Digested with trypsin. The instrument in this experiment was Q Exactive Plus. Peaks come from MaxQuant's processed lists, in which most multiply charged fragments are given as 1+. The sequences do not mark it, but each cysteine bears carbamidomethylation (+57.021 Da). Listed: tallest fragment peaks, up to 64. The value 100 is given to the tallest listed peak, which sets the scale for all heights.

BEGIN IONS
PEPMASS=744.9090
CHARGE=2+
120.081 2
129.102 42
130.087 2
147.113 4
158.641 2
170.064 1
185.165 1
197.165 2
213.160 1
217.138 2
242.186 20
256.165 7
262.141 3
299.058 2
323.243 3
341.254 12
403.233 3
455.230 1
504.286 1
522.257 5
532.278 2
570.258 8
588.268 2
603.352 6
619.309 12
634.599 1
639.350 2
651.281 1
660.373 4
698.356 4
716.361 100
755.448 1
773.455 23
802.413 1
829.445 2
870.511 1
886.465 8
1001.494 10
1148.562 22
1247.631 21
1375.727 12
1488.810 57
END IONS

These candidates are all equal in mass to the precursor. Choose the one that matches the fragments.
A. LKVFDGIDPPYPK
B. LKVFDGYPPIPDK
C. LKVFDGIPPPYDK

Answer: C
Matches among the b and y ions: 14 for A, 12 for B and 17 for C.

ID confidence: confident
Fragment matches:
| m/z | ion |
|---|---|
| 120.081 | imm. F |
| 129.102 | y1-H2O |
| 130.087 | y1-NH3 |
| 147.113 | y1 |
| 242.186 | b2 |
| 262.141 | y2 |
| 323.243 | b3-H2O |
| 341.254 | b3 |
| 455.230 | internal-PPPY |
| 522.257 | y4 |
| 570.258 | internal-PPPYD |
| 603.352 | b5 |
| 619.309 | y5 |
| 660.373 | b6 |
| 698.356 | y6-H2O |
| 716.361 | y6 |
| 755.448 | b7-H2O |
| 773.455 | b7 |
| 829.445 | y7 |
| 870.511 | b8 |
| 886.465 | y8 |
| 1001.494 | y9 |
| 1148.562 | y10 |
| 1247.631 | y11 |
| 1375.727 | y12 |
| 1488.810 | parent |